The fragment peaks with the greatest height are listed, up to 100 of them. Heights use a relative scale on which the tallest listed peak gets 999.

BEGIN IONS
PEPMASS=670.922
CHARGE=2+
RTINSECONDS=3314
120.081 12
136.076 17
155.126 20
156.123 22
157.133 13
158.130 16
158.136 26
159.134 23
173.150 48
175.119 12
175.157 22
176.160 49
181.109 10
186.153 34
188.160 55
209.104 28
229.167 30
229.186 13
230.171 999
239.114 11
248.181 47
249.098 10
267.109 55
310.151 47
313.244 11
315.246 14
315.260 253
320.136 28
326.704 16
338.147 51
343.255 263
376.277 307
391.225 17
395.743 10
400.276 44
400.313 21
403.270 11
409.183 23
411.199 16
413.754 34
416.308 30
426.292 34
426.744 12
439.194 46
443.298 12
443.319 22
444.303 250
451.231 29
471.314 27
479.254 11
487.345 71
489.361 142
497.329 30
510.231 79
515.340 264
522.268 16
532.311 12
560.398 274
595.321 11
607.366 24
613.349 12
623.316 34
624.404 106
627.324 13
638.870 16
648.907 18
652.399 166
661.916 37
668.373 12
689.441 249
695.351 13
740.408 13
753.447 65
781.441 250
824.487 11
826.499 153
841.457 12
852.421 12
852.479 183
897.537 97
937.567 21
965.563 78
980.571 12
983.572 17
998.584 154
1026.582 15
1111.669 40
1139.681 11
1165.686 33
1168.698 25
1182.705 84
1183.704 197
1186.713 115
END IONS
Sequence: [TMT6plex]-ITAHEALK[TMT6plex]
Confidence in the match: 0.99
Modified residues: a TMT 6/10/11-plex tag on the N-terminus and a TMT 6/10/11-plex tag on K8; Calculated monoisotopic mass: 1339.8229 Da; Intensity explained: 77%; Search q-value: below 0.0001; Taxon: Mus musculus; Residues the ladder does not order: none
Assignments:
230.171 → intact tag
376.277 → y1
560.398 → y3
515.340 → b3
343.255 → b1
315.260 → a1
444.303 → b2
781.441 → b5
689.441 → y4
852.479 → b6
652.399 → b4
998.584 → y7
826.499 → y5
489.361 → y2
624.404 → a4
897.537 → y6
965.563 → b7
487.345 → a3
753.447 → a5
267.109 → int HE
338.147 → int AHE
310.151 → int TAH
439.194 → int TAHE
661.916 → parent-H2O++
413.754 → y5++
426.292 → b2-H2O
497.329 → b3-H2O
416.308 → a2
451.231 → int HEAL
320.136 → int AHE-H2O
209.104 → int AH
409.183 → int AHEA
937.567 → a7
391.225 → b5++
326.704 → b4++
980.571 → y7-H2O
426.744 → b6++
239.114 → int HE-CO
824.487 → a6
249.098 → int HE-H2O
181.109 → int AH-CO

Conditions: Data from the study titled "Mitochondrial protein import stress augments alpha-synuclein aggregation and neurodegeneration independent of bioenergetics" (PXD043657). Taxonomy: Mus musculus. The protease here was trypsin. Acquisition instrument: Orbitrap Fusion Lumos.